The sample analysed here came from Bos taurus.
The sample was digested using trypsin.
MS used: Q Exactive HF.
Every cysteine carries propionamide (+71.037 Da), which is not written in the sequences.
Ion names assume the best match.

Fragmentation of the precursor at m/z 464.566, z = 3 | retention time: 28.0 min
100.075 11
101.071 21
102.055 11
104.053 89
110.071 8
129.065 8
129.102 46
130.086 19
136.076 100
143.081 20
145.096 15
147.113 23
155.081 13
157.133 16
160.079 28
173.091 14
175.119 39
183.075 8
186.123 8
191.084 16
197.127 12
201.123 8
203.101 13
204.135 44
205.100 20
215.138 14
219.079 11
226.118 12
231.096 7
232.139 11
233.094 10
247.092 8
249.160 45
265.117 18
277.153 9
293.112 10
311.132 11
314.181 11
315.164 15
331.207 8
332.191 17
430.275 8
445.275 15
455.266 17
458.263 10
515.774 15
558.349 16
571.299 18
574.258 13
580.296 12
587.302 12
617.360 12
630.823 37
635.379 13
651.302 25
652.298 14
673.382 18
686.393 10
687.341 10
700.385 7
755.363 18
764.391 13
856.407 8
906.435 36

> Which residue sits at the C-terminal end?
K, that is, lysine.

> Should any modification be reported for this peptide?
The answer is no.

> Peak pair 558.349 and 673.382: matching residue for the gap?
Measured gap 115.033 versus residue mass 115.027: a match to aspartate (D).

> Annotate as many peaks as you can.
{"y1 +K": 147.11, "y2 +G": 204.14, "y3 +Q": 332.19, "y4 +L": 445.28, "y5 +L": 558.35, "y6 +D": 673.38, "y8++ +NK": 458.26, "y9++ +D": 515.77, "y10++ +E": 580.30, "y11++ +T": 630.82, "b2 +MT": 233.09, "y1-H2O": 129.10, "y1-NH3": 130.09, "y2-H2O": 186.12, "y3-H2O": 314.18, "y3-NH3": 315.16, "y10-H2O++": 571.30, "a2": 205.10, "Imm-Q": 101.07, "Imm-E": 102.06, "Imm-M": 104.05}

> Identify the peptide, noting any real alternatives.
MTEDNKDLLQGK
Conf.: 99%